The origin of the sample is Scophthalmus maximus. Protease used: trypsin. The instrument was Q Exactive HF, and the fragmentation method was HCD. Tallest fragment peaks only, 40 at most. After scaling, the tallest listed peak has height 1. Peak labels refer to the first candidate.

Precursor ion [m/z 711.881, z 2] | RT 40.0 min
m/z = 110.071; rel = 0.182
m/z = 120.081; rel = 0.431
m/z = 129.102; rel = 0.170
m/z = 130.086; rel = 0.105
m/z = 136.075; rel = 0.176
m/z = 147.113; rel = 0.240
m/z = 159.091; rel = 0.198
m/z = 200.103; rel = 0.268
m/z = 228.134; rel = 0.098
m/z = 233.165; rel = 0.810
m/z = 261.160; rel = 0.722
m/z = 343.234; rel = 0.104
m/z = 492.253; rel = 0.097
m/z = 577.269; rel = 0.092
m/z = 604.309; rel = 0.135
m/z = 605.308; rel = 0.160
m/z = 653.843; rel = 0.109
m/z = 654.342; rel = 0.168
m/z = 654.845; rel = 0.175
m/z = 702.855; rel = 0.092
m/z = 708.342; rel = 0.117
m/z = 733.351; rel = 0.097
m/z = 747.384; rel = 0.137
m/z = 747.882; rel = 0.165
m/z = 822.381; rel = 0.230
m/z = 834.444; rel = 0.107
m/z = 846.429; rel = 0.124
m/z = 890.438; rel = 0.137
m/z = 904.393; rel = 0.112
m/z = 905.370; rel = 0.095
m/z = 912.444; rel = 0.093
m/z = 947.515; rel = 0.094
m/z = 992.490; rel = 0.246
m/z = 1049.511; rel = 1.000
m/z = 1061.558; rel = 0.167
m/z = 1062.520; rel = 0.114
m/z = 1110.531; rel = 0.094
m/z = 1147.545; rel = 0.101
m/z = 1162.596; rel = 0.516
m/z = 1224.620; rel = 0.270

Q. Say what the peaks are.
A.
147.113	y1
708.342	y6
822.381	y7
992.490	y9
1049.511	y10
1162.596	y11
261.160	b2
129.102	y1-H2O
130.086	y1-NH3
233.165	a2
228.134	int LN
120.081	Imm-F

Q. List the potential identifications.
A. LFIGGLNTETTEK (99%)

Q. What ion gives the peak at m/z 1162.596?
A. Peak at m/z 1162.596, assigned y11: the last 11 residues (IGGLNTETTEK), charge 1+.

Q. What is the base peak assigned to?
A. The ion at m/z 1049.511 is y10, corresponding to the last 10 residues (GGLNTETTEK), charge 1+.